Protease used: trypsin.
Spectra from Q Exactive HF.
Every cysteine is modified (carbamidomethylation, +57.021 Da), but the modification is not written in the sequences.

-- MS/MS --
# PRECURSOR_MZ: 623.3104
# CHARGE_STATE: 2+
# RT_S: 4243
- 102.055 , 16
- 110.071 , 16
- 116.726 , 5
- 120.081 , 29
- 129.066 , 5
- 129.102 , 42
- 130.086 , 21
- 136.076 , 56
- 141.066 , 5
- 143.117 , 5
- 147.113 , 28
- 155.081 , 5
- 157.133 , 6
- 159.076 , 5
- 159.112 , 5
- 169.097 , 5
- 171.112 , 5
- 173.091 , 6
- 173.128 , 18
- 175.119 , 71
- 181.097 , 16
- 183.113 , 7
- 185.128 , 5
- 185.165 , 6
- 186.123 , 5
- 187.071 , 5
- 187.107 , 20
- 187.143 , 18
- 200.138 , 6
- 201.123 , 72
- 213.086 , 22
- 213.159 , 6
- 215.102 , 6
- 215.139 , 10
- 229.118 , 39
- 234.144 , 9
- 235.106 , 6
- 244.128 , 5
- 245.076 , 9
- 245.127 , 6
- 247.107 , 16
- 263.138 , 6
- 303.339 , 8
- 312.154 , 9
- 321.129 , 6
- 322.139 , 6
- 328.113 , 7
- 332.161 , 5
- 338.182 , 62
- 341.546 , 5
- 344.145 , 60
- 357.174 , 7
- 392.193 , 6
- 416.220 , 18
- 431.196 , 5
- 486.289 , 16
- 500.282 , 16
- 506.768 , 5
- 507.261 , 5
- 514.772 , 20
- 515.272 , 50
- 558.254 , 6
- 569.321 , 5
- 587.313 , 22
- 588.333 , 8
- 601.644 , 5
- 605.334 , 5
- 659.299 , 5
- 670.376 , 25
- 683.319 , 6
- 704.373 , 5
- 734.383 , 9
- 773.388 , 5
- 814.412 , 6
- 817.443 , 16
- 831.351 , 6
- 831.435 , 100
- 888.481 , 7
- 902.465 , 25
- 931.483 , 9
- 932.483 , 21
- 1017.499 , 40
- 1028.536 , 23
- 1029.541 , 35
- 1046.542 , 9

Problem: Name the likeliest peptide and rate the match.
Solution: VEDAPFSPIDR - 0.99

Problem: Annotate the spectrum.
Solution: 102.055 -> imm E; 120.081 -> imm F; 175.119 -> y1+; 201.123 -> a2+; 229.118 -> b2+; 332.161 -> internal PFS; 344.145 -> b3+; 416.220 -> y7++; 500.282 -> y4+; 587.313 -> y5+; 659.299 -> b6+; 734.383 -> y6+; 814.412 -> y7-NH3+; 831.435 -> y7+; 902.465 -> y8+; 1017.499 -> y9+
Apparently also in the isolation window: VTSAAFPSPIEK, charge 2, m/z 623.84; its peaks: 147.113 -> y1+; 486.289 -> y4+; 670.376 -> y6+; 817.443 -> y7+; 888.481 -> y8+